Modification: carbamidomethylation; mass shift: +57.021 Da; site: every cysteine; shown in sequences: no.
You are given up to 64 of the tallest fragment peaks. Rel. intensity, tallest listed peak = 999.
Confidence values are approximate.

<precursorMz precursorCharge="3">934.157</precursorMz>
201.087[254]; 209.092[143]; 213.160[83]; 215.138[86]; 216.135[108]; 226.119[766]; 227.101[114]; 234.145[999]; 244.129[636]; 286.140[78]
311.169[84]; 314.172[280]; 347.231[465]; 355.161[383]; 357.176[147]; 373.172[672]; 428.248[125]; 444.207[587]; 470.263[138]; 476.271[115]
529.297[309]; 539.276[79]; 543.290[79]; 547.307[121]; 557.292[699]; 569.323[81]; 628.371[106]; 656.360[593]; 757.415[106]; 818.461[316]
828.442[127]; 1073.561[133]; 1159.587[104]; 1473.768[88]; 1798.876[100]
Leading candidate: DKEALVTAVDGALDELRADGTLAEISK
Chance of being right: 90%
Formula: C119H202N32O45
Calculated monoisotopic mass: 2799.4502 Da
Intensity explained: 88%
Cleavages seen: 12 of 26
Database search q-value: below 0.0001
Neutral mass: 2799.449 Da
Annotated peaks: 201.09: int EA; 213.16: int LV; 215.14: int TL; 216.14: a2; 226.12: b2-H2O; 227.10: b2-NH3; 234.15: y2; 244.13: b2; 286.14: int AVD; 314.17: int EAL; 347.23: y3; 355.16: b3-H2O; 357.18: int DGAL; 373.17: b3; 444.21: b4; 476.27: y4; 529.30: y5-H2O; 539.28: b5-H2O; 547.31: y5; 557.29: b5; 628.37: a6; 656.36: b6; 757.42: b7; 818.46: y8; 828.44: b8

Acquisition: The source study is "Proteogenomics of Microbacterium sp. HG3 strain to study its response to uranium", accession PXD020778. The sample was sourced from Microbacterium sp. The study examines the proteome of Microbacterium sp. HG3 exposed to 10 µM uranyl nitrate compared with unexposed control cultures. Samples were taken 30 min, 4 h and 24 h after exposure, and spectra were searched against a protein database derived from the strain's complete genome. The sample: strain: HG3. Proteins were subjected to digestion with trypsin. Spectra were acquired on Q Exactive HF.